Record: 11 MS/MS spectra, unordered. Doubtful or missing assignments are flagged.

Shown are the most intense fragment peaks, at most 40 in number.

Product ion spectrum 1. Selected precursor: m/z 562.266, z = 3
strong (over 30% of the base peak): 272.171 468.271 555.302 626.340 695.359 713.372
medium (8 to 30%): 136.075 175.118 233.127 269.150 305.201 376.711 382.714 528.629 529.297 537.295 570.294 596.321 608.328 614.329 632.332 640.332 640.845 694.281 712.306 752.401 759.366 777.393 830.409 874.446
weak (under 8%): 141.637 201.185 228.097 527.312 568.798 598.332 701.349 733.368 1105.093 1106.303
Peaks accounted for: 175.12 is y1, 272.17 is y2, 712.31 is y6, 468.27 is b1, 555.30 is b2, 626.34 is b3, 713.37 is b4, 614.33 is y6-H3PO4, 694.28 is y6-H2O, 777.39 is y7-H3PO4, 874.45 is y8-H3PO4, 537.30 is b2-H2O, 608.33 is b3-H2O, 695.36 is b4-H2O, 527.31 is a2, 136.08 is Imm-Y
Candidate peptides:
  [+304.2054]-YSASPYGTTT[+79.9663]PR: likely, 80%
  [+304.2054]-YSASPYGTT[+79.9663]TPR: unlikely, 10%

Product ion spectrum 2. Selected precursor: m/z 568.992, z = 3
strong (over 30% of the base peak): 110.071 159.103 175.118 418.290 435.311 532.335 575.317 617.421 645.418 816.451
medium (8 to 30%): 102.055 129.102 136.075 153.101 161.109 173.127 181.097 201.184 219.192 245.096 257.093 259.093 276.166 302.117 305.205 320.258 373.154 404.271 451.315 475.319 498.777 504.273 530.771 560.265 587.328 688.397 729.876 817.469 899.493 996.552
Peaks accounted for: 175.12 is y1, 276.17 is y2, 504.27 is y4, 575.32 is y5, 688.40 is y6, 816.45 is y8, 530.77 is y10++, 587.33 is y11++, 418.29 is b1, 475.32 is b2, 532.34 is b3, 645.42 is b4, 899.49 is y9-CH4SO, 498.78 is y10-CH4SO++, 617.42 is a4, 245.10 is internal-PM[+15.9949], 302.12 is internal-PM[+15.9949]G, 373.15 is internal-PM[+15.9949]GA, 102.06 is Imm-E
Candidate peptides:
  [+304.2054]-LGGIPM[+15.9949]GAIAVETR: confident, 99%

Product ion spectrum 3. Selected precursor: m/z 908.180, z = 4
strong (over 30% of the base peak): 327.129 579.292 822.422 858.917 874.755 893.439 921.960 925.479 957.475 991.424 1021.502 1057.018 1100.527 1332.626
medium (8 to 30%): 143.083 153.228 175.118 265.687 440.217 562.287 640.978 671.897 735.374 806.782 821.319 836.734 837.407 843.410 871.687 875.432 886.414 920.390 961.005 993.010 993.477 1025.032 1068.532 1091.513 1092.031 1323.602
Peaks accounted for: 175.12 is y1, 920.39 is y8, 991.42 is y9, 921.96 is b14++, 957.48 is b15++, 993.01 is b16++, 1021.50 is b17++, 1057.02 is b18++, 1100.53 is b19++, 579.29 is y5-H3PO4, 735.37 is y7-H3PO4, 822.42 is y8-H3PO4, 893.44 is y9-H3PO4, 1091.51 is b19-H2O++, 1092.03 is b19-NH3++, 143.08 is internal-AA, 327.13 is internal-PND, 440.22 is internal-PNDL
Candidate peptides:
  [+304.2054]-VEVDTARPM[+15.9949]FAM[+15.9949]SAAAGASPNDLASGVTAS[+79.9663]YR: possible, 60%
  [+304.2054]-VEVDTARPM[+15.9949]FAM[+15.9949]SAAAGASPNDLASGVT[+79.9663]ASYR: unlikely, 30%

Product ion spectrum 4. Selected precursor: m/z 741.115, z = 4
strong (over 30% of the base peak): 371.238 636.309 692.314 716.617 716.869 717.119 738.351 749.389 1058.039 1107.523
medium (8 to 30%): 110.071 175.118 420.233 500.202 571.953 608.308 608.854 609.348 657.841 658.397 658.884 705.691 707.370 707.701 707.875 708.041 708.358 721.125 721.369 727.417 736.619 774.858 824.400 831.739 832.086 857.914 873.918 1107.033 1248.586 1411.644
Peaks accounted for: 175.12 is y1, 371.24 is y3, 608.31 is y11++, 657.84 is y12++, 707.37 is y13++, 571.95 is y15+++, 1107.03 is y20++, 738.35 is y20+++, 420.23 is b1, 636.31 is b3, 749.39 is b4, 1248.59 is b9, 1411.64 is b10, 774.86 is b11++, 824.40 is b12++, 873.92 is b13++, 608.85 is y12-H3PO4++, 1058.04 is y20-H3PO4++, 716.62 is precursor-H3PO4++++, 736.62 is precursor-H2O++++, 110.07 is Imm-H, 707.88 is y13++ 13C, 716.87 is precursor-H3PO4++++ 13C, 717.12 is precursor-H3PO4++++ 13C2
Candidate peptides:
  [+304.2054]-DSEIPSAEDYHVVPARPAANS[+79.9663]PVR: probable, 90%

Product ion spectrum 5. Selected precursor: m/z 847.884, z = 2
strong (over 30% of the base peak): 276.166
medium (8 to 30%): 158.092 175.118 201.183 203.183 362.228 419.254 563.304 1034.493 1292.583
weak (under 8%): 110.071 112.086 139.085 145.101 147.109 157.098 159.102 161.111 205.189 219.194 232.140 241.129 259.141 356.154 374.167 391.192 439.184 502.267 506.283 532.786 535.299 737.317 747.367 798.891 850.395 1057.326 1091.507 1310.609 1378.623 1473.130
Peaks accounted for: 175.12 is y1, 276.17 is y2, 391.19 is y3, 362.23 is b1, 419.25 is b2, 506.28 is b3, 563.30 is b4, 158.09 is y1-NH3, 259.14 is y2-NH3, 374.17 is y3-NH3, 737.32 is y6-H3PO4, 850.40 is y7-H3PO4, 1034.49 is y9-H3PO4, 1091.51 is y10-H3PO4, 798.89 is precursor-H3PO4++, 112.09 is Imm-R-NH3
Candidate peptides:
  [+304.2054]-GGSGPSLS[+79.9663]YNDTR: probable, 95%

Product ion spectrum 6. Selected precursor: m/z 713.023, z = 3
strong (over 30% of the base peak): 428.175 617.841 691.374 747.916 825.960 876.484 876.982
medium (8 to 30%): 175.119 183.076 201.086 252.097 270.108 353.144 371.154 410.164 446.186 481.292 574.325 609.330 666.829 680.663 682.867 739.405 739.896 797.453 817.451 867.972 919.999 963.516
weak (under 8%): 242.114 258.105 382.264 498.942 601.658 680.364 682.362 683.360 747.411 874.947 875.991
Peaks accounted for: 175.12 is y1, 382.26 is y3++, 666.83 is y8++, 874.95 is y12++, 201.09 is b2, 446.19 is b5, 481.29 is y5-H3PO4++, 574.33 is y7-H3PO4++, 617.84 is y8-H3PO4++, 691.37 is y9-H3PO4++, 747.92 is y10-H3PO4++, 797.45 is y11-H3PO4++, 825.96 is y12-H3PO4++, 876.48 is y13-H3PO4++, 920.00 is y14-H3PO4++, 963.52 is y15-H3PO4++, 183.08 is b2-H2O, 270.11 is b3-H2O, 371.15 is b4-H2O, 428.18 is b5-H2O, 680.36 is precursor-H3PO4+++, 876.98 is y13-H3PO4++ 13C
Candidate peptides:
  [+42.0106]-ASSTGVLFSGES[+79.9663]ERK[+304.2054]R: probable, 95%

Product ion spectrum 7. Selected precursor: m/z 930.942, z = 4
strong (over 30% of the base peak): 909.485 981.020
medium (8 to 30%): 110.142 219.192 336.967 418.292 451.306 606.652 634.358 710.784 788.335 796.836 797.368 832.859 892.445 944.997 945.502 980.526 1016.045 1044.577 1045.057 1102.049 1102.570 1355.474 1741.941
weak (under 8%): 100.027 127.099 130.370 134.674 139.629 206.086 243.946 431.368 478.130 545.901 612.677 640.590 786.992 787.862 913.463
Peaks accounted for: 451.31 is y1, 909.49 is y10++, 606.65 is y10+++, 945.00 is y11++, 980.53 is y12++, 1016.05 is y13++, 1044.58 is y14++, 1102.05 is y15++, 418.29 is b1, 634.36 is b3, 892.45 is b5, 981.02 is y12++ 13C
Candidate peptides:
  [+304.2054]-LSEEESNES[+79.9663]EDGAAAPLDEYDSDK[+304.2054]K[+304.2054]: possible, 50%
  [+304.2054]-LSEEES[+79.9663]NESEDGAAAPLDEYDSDK[+304.2054]K[+304.2054]: possible, 40%

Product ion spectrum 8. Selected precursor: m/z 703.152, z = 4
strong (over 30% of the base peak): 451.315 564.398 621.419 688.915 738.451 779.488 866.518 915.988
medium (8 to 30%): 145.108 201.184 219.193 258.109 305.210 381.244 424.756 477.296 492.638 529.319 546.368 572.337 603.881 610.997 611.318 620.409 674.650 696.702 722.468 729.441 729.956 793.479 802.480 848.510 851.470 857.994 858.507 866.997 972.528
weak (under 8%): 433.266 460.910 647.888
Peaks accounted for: 451.32 is y1, 564.40 is y2, 621.42 is y3, 722.47 is y4, 779.49 is y5, 866.52 is y6, 433.27 is b2, 546.37 is b5++, 603.88 is b6++, 851.47 is b10++, 915.99 is b11++, 972.53 is b12++, 381.24 is y5-H2O++, 848.51 is y6-H2O, 424.76 is y6-H2O++, 688.92 is b8-H3PO4++, 738.45 is b9-H3PO4++, 802.48 is b10-H3PO4++, 867.00 is b11-H3PO4++, 258.11 is internal-QE, 305.21 is tag ion
Candidate peptides:
  [+304.2054]-GALLK[+304.2054]DS[+79.9663]TVQELSGTGLK[+304.2054]: possible, 55%
  [+304.2054]-GALLK[+304.2054]DST[+79.9663]VQELSGTGLK[+304.2054]: possible, 40%

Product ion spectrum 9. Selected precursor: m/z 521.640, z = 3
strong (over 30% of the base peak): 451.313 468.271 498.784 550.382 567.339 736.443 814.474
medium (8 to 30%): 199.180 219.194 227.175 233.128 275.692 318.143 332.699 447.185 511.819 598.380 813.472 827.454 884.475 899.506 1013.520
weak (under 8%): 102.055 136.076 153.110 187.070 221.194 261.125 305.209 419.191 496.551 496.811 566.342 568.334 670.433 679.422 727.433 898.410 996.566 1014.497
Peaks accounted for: 451.31 is y1, 550.38 is y2, 275.69 is y2++, 679.42 is y3, 736.44 is y4, 899.51 is y5, 996.57 is y6, 498.78 is y6++, 468.27 is b1, 567.34 is b2, 827.45 is b4, 884.48 is b5, 1013.52 is b6, 187.07 is internal-GE, 318.14 is internal-PYG, 447.19 is internal-PYGE, 102.06 is Imm-E, 136.08 is Imm-Y, 305.21 is tag ion
Candidate peptides:
  [+304.2054]-YVPYGEVK[+304.2054]: confident, 99%

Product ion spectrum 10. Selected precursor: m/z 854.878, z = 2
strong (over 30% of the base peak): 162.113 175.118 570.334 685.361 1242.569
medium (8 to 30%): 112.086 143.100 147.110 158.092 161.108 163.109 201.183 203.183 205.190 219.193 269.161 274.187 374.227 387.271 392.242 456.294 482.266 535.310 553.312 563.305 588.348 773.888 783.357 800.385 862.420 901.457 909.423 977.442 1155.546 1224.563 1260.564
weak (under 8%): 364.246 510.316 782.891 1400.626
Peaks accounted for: 175.12 is y1, 274.19 is y2, 387.27 is y3, 392.24 is b1, 563.31 is b3, 158.09 is y1-NH3, 456.29 is y4-H3PO4, 570.33 is y5-H3PO4, 685.36 is y6-H3PO4, 800.39 is y7-H3PO4, 862.42 is b6-CH4SO, 977.44 is b7-CH4SO, 364.25 is a1, 535.31 is a3, 112.09 is Imm-R-NH3
Candidate peptides:
  [+304.2054]-SGNM[+15.9949]TDDNS[+79.9663]IVR: confident, 99%

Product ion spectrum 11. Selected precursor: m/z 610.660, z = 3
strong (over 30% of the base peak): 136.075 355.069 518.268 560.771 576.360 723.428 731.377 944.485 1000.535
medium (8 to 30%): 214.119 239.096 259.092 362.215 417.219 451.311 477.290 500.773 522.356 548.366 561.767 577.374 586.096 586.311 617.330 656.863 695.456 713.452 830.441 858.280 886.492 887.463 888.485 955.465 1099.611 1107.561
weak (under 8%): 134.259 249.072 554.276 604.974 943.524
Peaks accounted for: 417.22 is y3, 518.27 is y4, 617.33 is y5, 731.38 is y6, 830.44 is y7, 887.46 is y8, 944.49 is y9, 1107.56 is y10, 554.28 is y10++, 477.29 is b2, 576.36 is b3, 723.43 is b4, 886.49 is b5, 943.52 is b6, 1000.54 is b7, 1099.61 is b8, 548.37 is a3, 214.12 is internal-VN, 136.08 is Imm-Y
Candidate peptides:
  [+304.2054]-TAVFYGGVNVTQNR: confident, 99%

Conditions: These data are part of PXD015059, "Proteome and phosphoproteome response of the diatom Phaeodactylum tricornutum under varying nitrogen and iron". organism=Phaeodactylum tricornutum. Protein cleavage by trypsin. Note that the instrument was LTQ Orbitrap Velos.